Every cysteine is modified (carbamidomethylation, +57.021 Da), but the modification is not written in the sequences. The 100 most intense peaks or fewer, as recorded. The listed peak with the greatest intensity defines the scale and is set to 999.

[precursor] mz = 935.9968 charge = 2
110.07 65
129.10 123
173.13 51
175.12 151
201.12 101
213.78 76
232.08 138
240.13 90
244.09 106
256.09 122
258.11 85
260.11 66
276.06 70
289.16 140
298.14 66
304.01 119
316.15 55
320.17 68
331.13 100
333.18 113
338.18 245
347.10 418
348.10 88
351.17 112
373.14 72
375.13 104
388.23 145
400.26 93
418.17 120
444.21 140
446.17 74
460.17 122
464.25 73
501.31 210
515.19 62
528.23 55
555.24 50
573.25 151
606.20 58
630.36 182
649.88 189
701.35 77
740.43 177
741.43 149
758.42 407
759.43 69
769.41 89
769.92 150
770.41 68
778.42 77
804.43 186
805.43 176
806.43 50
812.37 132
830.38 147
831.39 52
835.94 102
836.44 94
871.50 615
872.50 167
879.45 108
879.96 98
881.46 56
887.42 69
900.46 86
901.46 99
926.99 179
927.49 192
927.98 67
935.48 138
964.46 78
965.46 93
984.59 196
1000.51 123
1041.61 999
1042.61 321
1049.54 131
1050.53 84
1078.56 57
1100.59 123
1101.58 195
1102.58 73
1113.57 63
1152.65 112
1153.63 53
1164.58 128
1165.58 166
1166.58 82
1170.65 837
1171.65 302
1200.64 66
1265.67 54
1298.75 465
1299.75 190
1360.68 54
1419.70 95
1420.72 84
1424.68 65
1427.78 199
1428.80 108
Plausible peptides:
1. LSDQEKEGIIQELVNR (firm, 99%)
Molecular formula: C79H135N23O29
Theoretical neutral mass: 1869.9796 Da
Error: -0.3 ppm
Intensity explained: 63%
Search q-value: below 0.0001
Residues whose order the peaks leave open: none
Identified fragments:
173.13 a2
175.12 y1
201.12 b2
244.09 internal-DQ
258.11 internal-QE
289.16 y2
298.14 b3-H2O
316.15 b3
331.13 internal-SDQ
373.14 internal-DQE
388.23 y3
444.21 b4
460.17 internal-SDQE
501.31 y4
555.24 b5-H2O
573.25 b5
630.36 y5
649.88 y11++
701.35 b6
758.42 y6
759.43 y6 isotope
769.41 y13-H2O++
769.92 y13-NH3++
770.41 y13-NH3++ isotope
778.42 y13++
812.37 b7-H2O
830.38 b7
831.39 b7 isotope
835.94 y14++
836.44 y14++ isotope
871.50 y7
872.50 y7 isotope
879.45 y15++
879.96 y15++ isotope
887.42 b8
926.99 precursor-H2O++
927.49 precursor-H2O++ isotope
927.98 precursor-H2O++ 2nd isotope
984.59 y8
1000.51 b9
1041.61 y9
1042.61 y9 isotope
1113.57 b10
1152.65 y10-H2O
1153.63 y10-NH3
1170.65 y10
1171.65 y10 isotope
1298.75 y11
1299.75 y11 isotope
1427.78 y12
1428.80 y12 isotope
Probable second peptide in the scan: ACDVCVSLCPSGVLGM(ox)K (2+), giving b2 232.08, b3 347.10, y3 351.17, b4 446.17, y4 464.25, b5 606.20, y8 804.43, y9 964.46, y11 1164.58

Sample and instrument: Species of origin: Helicobacter cinaedi CCUG 18818 = ATCC BAA-847. Sample details: strain: ATCC BAA-847. Proteolytic enzyme: trypsin. The data come from Q Exactive HF.